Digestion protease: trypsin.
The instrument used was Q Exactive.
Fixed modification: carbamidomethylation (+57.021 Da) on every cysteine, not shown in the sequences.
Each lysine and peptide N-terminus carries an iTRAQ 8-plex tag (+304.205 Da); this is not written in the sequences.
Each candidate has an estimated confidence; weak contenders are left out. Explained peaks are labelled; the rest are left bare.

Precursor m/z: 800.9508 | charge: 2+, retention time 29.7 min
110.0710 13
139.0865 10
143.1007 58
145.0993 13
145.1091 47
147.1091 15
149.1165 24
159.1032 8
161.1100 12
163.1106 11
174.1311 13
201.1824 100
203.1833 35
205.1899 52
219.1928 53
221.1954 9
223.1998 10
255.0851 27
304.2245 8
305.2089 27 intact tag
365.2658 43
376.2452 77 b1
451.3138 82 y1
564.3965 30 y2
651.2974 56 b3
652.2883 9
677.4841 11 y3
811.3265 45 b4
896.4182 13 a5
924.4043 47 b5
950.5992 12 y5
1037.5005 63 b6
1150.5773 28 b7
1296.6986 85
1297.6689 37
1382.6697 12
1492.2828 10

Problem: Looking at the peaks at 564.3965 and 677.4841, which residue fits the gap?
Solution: The separation is 113.0876, consistent with leucine or isoleucine (L/I) at residue mass 113.0841.

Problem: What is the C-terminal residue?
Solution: Lysine, i.e. K.

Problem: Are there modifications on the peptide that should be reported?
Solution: Yes, report deamidation on N3.

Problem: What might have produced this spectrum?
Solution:
* ACN[Deamidated]CLLLK | confident, 99%

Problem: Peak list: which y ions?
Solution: y1, y2, y3 and y5.

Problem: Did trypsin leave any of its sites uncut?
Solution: No.

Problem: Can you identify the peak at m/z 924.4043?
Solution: It is b5 at m/z 924.4043: the first 5 residues (ACNCL), charge 1+.